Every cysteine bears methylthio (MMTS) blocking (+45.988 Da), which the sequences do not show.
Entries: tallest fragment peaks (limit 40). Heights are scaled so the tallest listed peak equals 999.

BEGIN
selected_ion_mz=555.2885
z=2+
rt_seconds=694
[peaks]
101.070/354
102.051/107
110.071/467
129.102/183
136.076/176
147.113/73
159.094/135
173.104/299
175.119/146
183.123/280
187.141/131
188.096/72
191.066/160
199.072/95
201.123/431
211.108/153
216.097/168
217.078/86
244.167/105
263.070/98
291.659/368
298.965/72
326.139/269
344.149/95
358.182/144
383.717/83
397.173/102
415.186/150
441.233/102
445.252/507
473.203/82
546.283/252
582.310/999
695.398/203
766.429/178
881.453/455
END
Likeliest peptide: EVDALHGGGVR
How sure: 0.99
Chemical formula: C46H76N16O16; Calculated monoisotopic mass: 1108.5625 Da; Measured neutral mass: 1108.562 Da; Peptide ends: one end was not made by the enzyme
Annotation: y6 = 582.310, y5 = 445.252, H immonium = 110.071, y9 = 881.453, a2 = 201.123, y6++ = 291.659, b3-H2O = 326.139, prec-H2O++ = 546.283, y7 = 695.398, y8 = 766.429, b2-H2O = 211.108, b4 = 415.186, y1 = 175.119, b4-H2O = 397.173, y9++ = 441.233, b3 = 344.149, y8++ = 383.717

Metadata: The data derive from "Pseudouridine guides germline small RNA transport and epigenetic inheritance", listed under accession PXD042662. Sample source (organism): Arabidopsis thaliana. Conditions of this sample: extract: anti-GFP immunoprecipitation. The proteins were cleaved with trypsin. Spectra from Orbitrap Exploris 480.